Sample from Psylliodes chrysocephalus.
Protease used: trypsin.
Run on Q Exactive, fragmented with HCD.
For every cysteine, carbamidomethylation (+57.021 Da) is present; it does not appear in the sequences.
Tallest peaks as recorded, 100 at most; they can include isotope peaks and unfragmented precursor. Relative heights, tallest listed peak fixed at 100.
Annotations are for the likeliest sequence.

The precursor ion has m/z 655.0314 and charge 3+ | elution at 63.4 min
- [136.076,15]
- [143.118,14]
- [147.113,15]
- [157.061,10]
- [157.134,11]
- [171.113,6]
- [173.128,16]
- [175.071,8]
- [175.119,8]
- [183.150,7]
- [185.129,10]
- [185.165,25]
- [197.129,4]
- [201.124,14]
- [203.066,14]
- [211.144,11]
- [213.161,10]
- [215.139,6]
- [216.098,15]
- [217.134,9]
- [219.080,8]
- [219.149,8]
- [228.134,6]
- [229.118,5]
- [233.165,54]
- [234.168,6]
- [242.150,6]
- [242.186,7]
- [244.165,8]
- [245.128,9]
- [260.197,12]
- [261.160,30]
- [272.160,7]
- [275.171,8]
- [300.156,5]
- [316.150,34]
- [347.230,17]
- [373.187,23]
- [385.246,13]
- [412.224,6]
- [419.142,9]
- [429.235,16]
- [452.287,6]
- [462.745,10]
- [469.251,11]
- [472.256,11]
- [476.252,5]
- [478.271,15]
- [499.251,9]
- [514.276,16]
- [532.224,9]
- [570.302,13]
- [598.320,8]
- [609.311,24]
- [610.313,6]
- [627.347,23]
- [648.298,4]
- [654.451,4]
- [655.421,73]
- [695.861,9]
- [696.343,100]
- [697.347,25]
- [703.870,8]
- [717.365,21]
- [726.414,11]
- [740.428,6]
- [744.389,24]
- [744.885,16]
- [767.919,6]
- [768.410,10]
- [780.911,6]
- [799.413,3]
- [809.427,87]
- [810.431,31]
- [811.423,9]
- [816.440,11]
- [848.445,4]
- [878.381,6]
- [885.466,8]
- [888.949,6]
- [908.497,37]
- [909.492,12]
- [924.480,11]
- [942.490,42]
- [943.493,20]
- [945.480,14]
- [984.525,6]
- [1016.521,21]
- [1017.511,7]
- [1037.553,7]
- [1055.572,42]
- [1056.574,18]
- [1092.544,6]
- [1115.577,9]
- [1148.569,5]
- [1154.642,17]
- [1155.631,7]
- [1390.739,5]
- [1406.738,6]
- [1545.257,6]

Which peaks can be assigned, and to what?
147.113 y1; 260.197 y2; 347.230 y3; 478.271 y4; 609.311 y5; 696.343 y6; 809.427 y7; 908.497 y8; 1406.738 y14; 703.870 y14++; 767.919 y15++; 203.066 b2; 316.150 b3; 429.235 b4; 885.466 b9; 942.490 b10; 1055.572 b11; 1154.642 b12; 242.186 y2-H2O; 924.480 b10-H2O; 462.745 b10-H2O++; 175.071 a2; 143.118 int GL-CO; 171.113 int GL; 173.128 int IS-CO; 185.165 int LV-CO; 201.124 int IS; 213.161 int LV; 219.080 int SM; 229.118 int DL; 499.251 int PGSSGL; 610.313 y5 isotope; 697.347 y6 isotope; 810.431 y7 isotope; 909.492 y8 isotope; 943.493 b10 isotope; 1056.574 b11 isotope

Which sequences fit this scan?
SDLLKPGSSGLVISMMSIK
Probability: 0.90

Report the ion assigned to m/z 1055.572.
m/z 1055.572 is identified as b11, representing the first 11 residues (SDLLKPGSSGL), charge 1+.

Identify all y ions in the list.
y1, y2, y3, y4, y5, y6, y7, y8, y14 and y15.

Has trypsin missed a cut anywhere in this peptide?
Missed sites: 0.